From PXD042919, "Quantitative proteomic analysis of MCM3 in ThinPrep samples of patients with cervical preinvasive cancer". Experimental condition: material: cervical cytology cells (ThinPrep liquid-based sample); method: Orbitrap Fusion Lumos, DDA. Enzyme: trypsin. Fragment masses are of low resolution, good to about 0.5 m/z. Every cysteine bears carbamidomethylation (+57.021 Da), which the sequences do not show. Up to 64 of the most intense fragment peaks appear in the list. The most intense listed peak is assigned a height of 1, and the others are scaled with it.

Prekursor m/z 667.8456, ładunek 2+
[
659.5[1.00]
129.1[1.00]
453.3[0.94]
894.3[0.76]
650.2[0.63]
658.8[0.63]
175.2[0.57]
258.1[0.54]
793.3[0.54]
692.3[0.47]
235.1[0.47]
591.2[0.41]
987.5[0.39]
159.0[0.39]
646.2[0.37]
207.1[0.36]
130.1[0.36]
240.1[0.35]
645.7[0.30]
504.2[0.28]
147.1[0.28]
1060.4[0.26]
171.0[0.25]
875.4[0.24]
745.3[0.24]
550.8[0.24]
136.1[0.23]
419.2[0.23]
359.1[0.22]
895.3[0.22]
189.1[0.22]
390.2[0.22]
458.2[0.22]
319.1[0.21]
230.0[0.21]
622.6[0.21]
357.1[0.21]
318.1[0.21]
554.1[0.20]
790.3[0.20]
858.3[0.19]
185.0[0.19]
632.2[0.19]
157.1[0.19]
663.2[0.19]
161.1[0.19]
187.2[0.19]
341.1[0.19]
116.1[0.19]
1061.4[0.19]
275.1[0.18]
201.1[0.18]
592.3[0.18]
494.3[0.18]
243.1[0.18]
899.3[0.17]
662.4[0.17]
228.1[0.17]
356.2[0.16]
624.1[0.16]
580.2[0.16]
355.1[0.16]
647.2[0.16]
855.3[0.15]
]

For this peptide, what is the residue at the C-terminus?
Arginine, R.

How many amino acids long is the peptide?
The peptide has 12 residues.

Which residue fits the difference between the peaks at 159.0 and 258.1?
The gap comes to 99.1. The residue that fits is valine (V), residue mass 99.1.

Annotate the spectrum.
ion	m/z
y1	175.2
y5	650.2
y7(2+)	453.3
b2	159.0
b3	258.1
b9	899.3
y1-H2O	157.1
y2-NH3	318.1
y3-NH3	419.2
b3-H2O	240.1
a3	230.0
y5-H2O or y11(2+)	632.2
p-H2O(2+)	658.8

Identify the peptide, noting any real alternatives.
ASVGDRVTITCR (secure, 99%)

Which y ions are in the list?
y1, y5 and y7.

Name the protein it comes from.
Immunoglobulin kappa light chain (P0DOX7), residues 13 to 24 (shared; other genes: 13).

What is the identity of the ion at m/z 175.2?
m/z 175.2 = y1; the last residue (R), charge 1+.